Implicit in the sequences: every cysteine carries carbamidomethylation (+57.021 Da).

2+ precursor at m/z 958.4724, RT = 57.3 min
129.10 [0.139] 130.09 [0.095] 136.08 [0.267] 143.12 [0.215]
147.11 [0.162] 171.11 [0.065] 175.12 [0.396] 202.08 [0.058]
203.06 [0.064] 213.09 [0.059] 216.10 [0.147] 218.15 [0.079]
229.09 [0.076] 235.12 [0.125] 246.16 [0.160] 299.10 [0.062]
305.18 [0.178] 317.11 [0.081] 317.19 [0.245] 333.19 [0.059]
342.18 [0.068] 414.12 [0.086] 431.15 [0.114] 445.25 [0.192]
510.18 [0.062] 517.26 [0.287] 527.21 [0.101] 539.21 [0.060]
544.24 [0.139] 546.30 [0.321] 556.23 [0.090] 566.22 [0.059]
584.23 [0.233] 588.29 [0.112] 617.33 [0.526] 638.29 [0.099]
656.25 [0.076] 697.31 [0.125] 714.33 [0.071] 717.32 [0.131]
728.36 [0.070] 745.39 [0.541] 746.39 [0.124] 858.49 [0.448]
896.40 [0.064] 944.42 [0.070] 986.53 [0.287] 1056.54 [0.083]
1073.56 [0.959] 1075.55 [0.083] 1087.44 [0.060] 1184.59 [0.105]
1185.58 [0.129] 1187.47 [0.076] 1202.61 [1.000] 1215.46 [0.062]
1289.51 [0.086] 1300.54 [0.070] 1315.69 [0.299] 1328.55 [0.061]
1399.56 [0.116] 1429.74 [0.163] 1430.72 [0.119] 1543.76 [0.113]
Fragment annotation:
m/z 1202.61: y11
m/z 1073.56: y10
m/z 745.39: y7
m/z 617.33: y6
m/z 175.12: y1
m/z 546.30: y5
m/z 1315.69: y12
m/z 986.53: y9
m/z 317.19: y3
m/z 584.23: b6-NH3
m/z 143.12: a2
m/z 445.25: y4
m/z 1429.74: y13
m/z 246.16: y2
m/z 216.10: SQ internal
m/z 1185.58: y11-NH3
m/z 697.31: b7-NH3
m/z 431.15: N(+0.98)SNN internal
m/z 1543.76: y14
m/z 1184.59: y11-H2O
m/z 1056.54: y10-NH3
m/z 317.11: N(+0.98)SN internal
m/z 229.09: NN internal
m/z 714.33: b7
m/z 728.36: y7-NH3
m/z 342.18: NNL internal
m/z 171.11: b2
m/z 203.06: N(+0.98)S internal
m/z 299.10: N(+0.98)SN-H2O internal
m/z 202.08: SN internal
Interpretation: GIN(+0.98)SNNLESQLQATQAAR
Match probability: 85%
Alternative assignments: GINSN(+0.98)NLESQLQATQAAR (prob. 10%)
Formula: C77H130N26O31
Theoretical neutral mass: 1914.9395 Da
Error: -4.8 ppm
Explained intensity: 64%
Taxon: Mus musculus

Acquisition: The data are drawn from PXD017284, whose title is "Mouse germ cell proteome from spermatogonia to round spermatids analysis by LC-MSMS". Derived from Mus musculus. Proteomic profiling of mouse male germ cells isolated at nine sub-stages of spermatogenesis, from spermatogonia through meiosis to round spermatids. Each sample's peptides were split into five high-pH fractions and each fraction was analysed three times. Conditions of this sample: material: male germ cells; fraction: fraction 1. The peptides result from digestion with trypsin. Measured on Q Exactive HF (HCD).